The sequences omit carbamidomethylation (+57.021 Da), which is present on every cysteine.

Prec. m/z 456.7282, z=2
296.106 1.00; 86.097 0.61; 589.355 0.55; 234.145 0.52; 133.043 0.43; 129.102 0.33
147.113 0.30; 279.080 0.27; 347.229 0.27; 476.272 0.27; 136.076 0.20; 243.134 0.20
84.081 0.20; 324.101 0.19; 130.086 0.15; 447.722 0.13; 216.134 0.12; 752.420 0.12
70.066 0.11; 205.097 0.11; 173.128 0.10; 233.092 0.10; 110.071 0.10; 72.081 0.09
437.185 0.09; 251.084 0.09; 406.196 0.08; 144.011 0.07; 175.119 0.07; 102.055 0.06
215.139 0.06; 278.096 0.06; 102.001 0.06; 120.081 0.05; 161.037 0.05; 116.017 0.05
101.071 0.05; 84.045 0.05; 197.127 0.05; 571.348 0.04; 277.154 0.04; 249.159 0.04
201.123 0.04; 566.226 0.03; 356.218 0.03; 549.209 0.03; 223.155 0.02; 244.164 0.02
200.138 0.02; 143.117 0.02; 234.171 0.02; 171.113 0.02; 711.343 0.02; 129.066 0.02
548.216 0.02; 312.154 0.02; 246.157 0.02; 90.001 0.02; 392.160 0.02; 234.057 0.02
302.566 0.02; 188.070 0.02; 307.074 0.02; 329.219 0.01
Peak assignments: 296.106 -> a2 | 86.097 -> immonium L/I | 589.355 -> y5 | 234.145 -> y2 | 133.043 -> a1 | 129.102 -> y1-H2O | 147.113 -> y1 | 347.229 -> y3 | 476.272 -> y4 | 136.076 -> immonium Y | 243.134 -> internal-LE | 84.081 -> immonium K-NH3 | 324.101 -> b2 | 130.086 -> y1-NH3 | 447.722 -> precursor-H2O 2+ | 216.134 -> y2-H2O | 752.420 -> y6 | 173.128 -> internal-LS-CO | 437.185 -> b3 | 406.196 -> internal-YLE | 102.055 -> immonium E | 215.139 -> internal-LE-CO | 84.045 -> immonium E-H2O | 571.348 -> y5-H2O | 277.154 -> internal-YL | 249.159 -> internal-YL-CO | 201.123 -> internal-LS | 566.226 -> b4 | 356.218 -> internal-LEL | 548.216 -> b4-H2O | 329.219 -> y3-H2O
Best match: CYLELSK 50%; or CYIELSK 50%

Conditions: The proteins had been digested by trypsin. Instrument: Q Exactive HF.